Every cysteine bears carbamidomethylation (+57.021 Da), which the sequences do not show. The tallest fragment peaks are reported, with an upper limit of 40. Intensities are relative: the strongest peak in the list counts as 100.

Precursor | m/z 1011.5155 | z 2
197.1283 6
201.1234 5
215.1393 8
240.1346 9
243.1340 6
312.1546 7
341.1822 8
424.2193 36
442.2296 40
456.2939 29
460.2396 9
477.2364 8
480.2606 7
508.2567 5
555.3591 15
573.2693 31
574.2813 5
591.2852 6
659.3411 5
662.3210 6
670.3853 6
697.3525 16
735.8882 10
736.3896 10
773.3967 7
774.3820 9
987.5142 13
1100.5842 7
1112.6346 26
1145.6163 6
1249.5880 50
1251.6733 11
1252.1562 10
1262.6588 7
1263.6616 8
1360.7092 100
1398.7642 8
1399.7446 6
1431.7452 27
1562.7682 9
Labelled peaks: 1360.7092 y12; 442.2296 b4-H2O; 573.2693 b5-H2O; 456.2939 y4; 1431.7452 y13; 555.3591 y5; 987.5142 y9; 460.2396 b4; 1562.7682 y14; 240.1346 b2-H2O; 341.1822 b3-H2O; 1263.6616 y11; 215.1393 int LT; 773.3967 y14-NH3^2+; 312.1546 int DVP; 1100.5842 y10; 670.3853 y6; 662.3210 b6; 591.2852 b5; 197.1283 int VP; 201.1234 int LS
Assignment: [Carbamyl]-TLTTMAPYLSTEDVPLAR
Reliability: 99%
Modified residues: carbamylation on the N-terminus | Error: +1.2 ppm | Matched intensity: 60% | From protein: Importin-4 (IPO4, Q8TEX9) | Observed mass: 2021.016 Da | Order taken from the database: T1-T4, S10-E12, P15-R18

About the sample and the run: Source species: Homo sapiens. Sample conditions: run type: fraction series; material: cell lysate tryptic digest; method: 2D SCX-RP UHPLC-MS/MS, long gradients; fraction: SCX flow-through. Protease used: trypsin. Fragmentation type: HCD.